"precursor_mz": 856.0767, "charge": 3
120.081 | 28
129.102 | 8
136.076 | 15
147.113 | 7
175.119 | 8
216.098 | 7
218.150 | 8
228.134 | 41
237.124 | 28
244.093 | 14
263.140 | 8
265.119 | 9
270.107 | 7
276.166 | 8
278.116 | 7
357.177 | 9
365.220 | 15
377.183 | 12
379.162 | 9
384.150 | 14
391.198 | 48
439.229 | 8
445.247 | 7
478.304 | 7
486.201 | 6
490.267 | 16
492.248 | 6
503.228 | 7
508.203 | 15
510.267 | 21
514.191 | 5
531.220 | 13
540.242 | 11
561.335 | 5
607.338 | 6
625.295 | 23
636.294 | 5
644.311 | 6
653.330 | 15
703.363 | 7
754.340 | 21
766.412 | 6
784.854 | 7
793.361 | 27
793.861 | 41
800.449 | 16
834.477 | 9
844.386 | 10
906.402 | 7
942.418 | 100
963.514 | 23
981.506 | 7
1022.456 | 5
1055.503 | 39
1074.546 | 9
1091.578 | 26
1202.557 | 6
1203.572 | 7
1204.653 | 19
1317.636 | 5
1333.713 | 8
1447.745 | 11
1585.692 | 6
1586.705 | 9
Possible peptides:
1. INYVYINTPGDNFLSTEDAYTR: 99%
Modifications: none; Elemental formula: C115H168N28O39; Monoisotopic mass: 2565.2023 Da; Mass error: +2.3 ppm; Cleavages seen: 14 of 21; Protein: UspA domain-containing protein (Celly_2212, F0RFQ8); Protein positions: 178-199; Measured neutral mass: 2565.208 Da
Assignments:
m/z 175.119: y1
m/z 276.166: y2
m/z 439.229: y3
m/z 510.267: y4
m/z 625.295: y5
m/z 754.340: y6
m/z 942.418: y8
m/z 1055.503: y9
m/z 793.361: y14^2
m/z 228.134: b2
m/z 391.198: b3
m/z 490.267: b4
m/z 653.330: b5
m/z 766.412: b6
m/z 981.506: b8
m/z 784.854: y14-17^2
m/z 216.098: internal-NT
m/z 237.124: internal-YT-28
m/z 263.140: internal-YV
m/z 265.119: internal-YT
m/z 270.107: internal-PGD
m/z 278.116: internal-NY
m/z 377.183: internal-NYV
m/z 384.150: internal-PGDN
m/z 492.248: internal-YINT
m/z 531.220: internal-PGDNF
m/z 540.242: internal-NYVY
m/z 120.081: Imm-F
m/z 136.076: Imm-Y
m/z 793.861: y14^2 13C

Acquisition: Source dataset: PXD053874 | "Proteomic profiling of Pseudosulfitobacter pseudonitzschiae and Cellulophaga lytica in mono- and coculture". The study's record names Cellulophaga lytica and Pseudosulfitobacter pseudonitzschiae. Recorded for this sample: material: cells from agar colonies; medium: RMAR agar (1.2% agar). Protease for the digest: trypsin. MS2 spectra: HCD, acquired on Orbitrap Exploris 480.